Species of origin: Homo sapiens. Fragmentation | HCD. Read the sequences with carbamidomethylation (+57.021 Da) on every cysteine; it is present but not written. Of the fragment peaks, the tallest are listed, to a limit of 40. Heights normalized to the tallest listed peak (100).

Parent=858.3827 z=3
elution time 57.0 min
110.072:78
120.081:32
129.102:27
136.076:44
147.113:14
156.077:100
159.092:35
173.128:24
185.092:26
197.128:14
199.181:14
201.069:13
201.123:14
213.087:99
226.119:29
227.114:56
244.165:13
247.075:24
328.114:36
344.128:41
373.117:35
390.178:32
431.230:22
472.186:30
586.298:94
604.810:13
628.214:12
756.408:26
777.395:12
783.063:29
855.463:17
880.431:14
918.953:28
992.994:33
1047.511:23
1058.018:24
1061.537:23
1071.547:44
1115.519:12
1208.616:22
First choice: MDPDMFNGSIAWHSEVGLPVYAH
Confidence: 0.90
Mods: none | Elemental formula: C116H165N29O34S2 | Calculated mass: 2572.1515 Da | Precursor mass error: -9.8 ppm | Intensity explained: 75% | Bond coverage: 12 of 22 | Protein: DDB1- and CUL4-associated factor 12-like protein 2 (DCAF12L2, Q5VW00) | Position in protein: 222-244 | Species: Homo sapiens | Precursor neutral mass: 2572.126 Da | Stretches of unproven order: M1-D2, M5-F6, N7-W12, S14-E15, G17-L18, P19-V20
Fragment matches:
110.07  immonium H
120.08  immonium F
136.08  immonium Y
156.08  y1
159.09  immonium W
173.13  int(SI-CO)
185.09  int(DP-CO)
197.13  int(PV)
201.12  int(SI)
213.09  int(DP)
227.11  y2
247.08  b2
328.11  int(DPD)
344.13  b3
390.18  y3
431.23  int(PVYA)
586.30  y5
604.81  y11 2+
756.41  y7
855.46  y8
918.95  y17 2+
1058.02  y19 2+
1071.55  y10
1115.52  y20 2+
1208.62  y11